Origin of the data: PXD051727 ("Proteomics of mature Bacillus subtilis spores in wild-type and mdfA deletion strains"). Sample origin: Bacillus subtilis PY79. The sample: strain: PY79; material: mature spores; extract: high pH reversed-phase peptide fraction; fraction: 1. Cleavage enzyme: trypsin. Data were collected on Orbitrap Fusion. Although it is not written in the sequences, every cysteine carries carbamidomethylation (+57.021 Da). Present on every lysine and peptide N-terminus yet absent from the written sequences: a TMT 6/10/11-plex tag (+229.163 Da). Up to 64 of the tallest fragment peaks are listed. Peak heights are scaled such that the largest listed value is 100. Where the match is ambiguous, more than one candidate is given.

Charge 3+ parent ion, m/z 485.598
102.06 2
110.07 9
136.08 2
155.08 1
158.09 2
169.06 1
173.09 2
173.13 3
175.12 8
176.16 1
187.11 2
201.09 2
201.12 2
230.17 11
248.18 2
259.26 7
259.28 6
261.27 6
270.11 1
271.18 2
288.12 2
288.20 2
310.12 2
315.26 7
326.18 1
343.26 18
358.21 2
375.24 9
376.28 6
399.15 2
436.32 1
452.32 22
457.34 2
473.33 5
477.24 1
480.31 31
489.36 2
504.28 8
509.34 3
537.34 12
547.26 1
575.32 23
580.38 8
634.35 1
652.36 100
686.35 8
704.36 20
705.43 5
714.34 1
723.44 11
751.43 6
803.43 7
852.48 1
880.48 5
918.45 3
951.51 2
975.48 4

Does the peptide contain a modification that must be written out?
None to report.

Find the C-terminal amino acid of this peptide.
Arginine, written R.

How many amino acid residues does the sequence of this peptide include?
Its length is 11 residues.

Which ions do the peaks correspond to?
imm(E)	102.06
imm(H)	110.07
y1-NH3	158.09
int EA-CO	173.09
int SI-CO	173.13
y1	175.12
int EA	201.09
int SI	201.12
intact tag	230.17
int AES-H2O	270.11
y2-NH3	271.18
int AES	288.12
y2	288.20
int HGD	310.12
a1	315.26
b1	343.26
y3-NH3	358.21
y3	375.24
a2	452.32
b2	480.31
y4	504.28
a3	509.34
b3	537.34
y5	575.32
b4-H2O	634.35
b4	652.36
y6-H2O	686.35
y6	704.36
a5	723.44
b5	751.43
y7	803.43
a6	852.48
b6	880.48
y8	918.45
b7	951.51
y9	975.48

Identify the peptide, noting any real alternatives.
{"IHGDVEAESIR": 0.99}